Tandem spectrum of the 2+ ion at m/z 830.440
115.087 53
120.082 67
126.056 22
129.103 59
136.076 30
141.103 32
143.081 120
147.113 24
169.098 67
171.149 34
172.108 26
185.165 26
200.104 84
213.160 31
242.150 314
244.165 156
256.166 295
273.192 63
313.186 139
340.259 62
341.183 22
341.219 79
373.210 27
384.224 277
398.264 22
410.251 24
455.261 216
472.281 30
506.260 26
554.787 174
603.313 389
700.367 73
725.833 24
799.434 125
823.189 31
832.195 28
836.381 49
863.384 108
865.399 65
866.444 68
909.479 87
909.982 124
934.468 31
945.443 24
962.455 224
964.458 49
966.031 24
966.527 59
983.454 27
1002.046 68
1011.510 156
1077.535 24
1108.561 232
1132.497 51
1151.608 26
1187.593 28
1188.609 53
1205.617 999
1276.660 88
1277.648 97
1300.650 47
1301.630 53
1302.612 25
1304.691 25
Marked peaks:
mz,ion
147.113,y1
244.165,y2
472.281,y4
700.367,y7
799.434,y8
1011.510,y10
506.260,y10^2
1108.561,y11
554.787,y11^2
1205.617,y12
603.313,y12^2
1276.660,y13
143.081,b1
256.166,b2
384.224,b3
455.261,b4
1188.609,b12
129.103,y1-H2O
1187.593,y12-H2O
115.087,a1
141.103,internal-AP-CO
169.098,internal-AP
172.108,internal-QA-CO
200.104,internal-QA
242.150,internal-LQ
313.186,internal-LQA
Peptide call: (+43.01)-VLQAPPPDVGNGEVPK - high, 99%
Molecular formula: C73H118N20O24; Theoretical neutral mass: 1658.8628 Da; Intensity explained: 69%; From protein: Remodeling and spacing factor 1 (RSF1, Q96T23); Position in protein: 50-65; Species: Homo sapiens; Observed mass: 1658.865 Da; Order not fixed by the main ion series: P7-D8, G10-G12, E13-V14

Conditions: Source organism: Homo sapiens. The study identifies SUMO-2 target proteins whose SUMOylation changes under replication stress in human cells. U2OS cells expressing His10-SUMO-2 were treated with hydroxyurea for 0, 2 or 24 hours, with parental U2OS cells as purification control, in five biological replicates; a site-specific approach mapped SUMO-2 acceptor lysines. Recorded for this sample: strain: U2OS; treatment: untreated; time: 0 h; extract: His10-SUMO-2 conjugate purification (denaturing). The digest was prepared with trypsin. How were the ions fragmented? By HCD.